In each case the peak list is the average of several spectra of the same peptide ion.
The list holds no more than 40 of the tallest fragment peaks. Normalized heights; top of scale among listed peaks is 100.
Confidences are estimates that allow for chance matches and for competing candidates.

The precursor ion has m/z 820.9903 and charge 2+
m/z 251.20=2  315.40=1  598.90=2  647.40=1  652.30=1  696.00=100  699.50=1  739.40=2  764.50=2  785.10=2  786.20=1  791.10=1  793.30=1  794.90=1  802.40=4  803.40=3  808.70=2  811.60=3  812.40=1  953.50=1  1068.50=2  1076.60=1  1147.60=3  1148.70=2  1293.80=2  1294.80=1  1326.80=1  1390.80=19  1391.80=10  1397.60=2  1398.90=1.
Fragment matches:
739.40: y7
1293.80: y12
1390.80: y13
696.00: y13²⁺
251.20: b2
1294.80: y12+i
1391.80: y13+i
Best match: IHPPKDVDVILVAPK
Conf.: 0.99
Elemental formula: C77H129N19O20
Theoretical neutral mass: 1639.9661 Da
Intensity explained: 77%
Taxon: Schizosaccharomyces pombe
Residues whose order the peaks leave open: I1-H2, P4-D8, V9-K15

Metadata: Biological source: Schizosaccharomyces pombe. Fragmentation = CID. Fragment tolerance: 0.5 m/z.